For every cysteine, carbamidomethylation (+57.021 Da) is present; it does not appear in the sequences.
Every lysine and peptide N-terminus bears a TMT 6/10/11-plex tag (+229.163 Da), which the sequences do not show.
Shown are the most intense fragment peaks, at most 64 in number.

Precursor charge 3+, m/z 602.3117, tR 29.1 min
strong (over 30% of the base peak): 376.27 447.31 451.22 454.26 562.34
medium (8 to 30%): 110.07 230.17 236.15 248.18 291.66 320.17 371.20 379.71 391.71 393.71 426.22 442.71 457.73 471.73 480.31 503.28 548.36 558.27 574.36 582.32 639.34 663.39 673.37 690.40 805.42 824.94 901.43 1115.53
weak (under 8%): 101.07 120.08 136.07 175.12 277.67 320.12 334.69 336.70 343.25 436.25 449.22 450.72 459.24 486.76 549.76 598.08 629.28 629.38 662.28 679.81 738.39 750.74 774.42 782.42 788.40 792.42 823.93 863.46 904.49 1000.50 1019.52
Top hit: SHQGFDVDQDAK
Reliability: 0.99
Next best: nothing close
Formula: C72[13C]8H123N19[15N]2O26
Calculated mass: 1803.9157 Da
Mass error: -1.4 ppm
Share of listed intensity explained: 67%
Cleavages seen: 10 of 11
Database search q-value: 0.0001
Taxon: Felis catus
Precursor neutral mass: 1803.913 Da
Residues whose order the peaks leave open: S1-H2
Labelled peaks:
451.22 → b6^2
447.31 → y2
376.27 → y1
562.34 → y3
454.26 → b2
320.17 → b4^2
230.17 → intact tag
805.42 → y5
901.43 → b6
558.27 → b8^2
442.71 → b6-NH3^2
291.66 → b3^2
673.37 → y4-NH3
690.40 → y4
110.07 → H immonium
582.32 → b3
393.71 → b5^2
1115.53 → b8
639.34 → b4
120.08 → F immonium
101.07 → Q immonium
336.70 → y4-H2O^2
904.49 → y6
679.81 → b10^2
788.40 → y5-NH3
549.76 → b8-NH3^2
436.25 → b2-H2O
320.12 → int(GFD)
1000.50 → b7
1019.52 → y7

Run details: The sample derives from Felis catus. The sample: material: kidney cortex. The digest was prepared with trypsin. Source instrument: Orbitrap Fusion Lumos.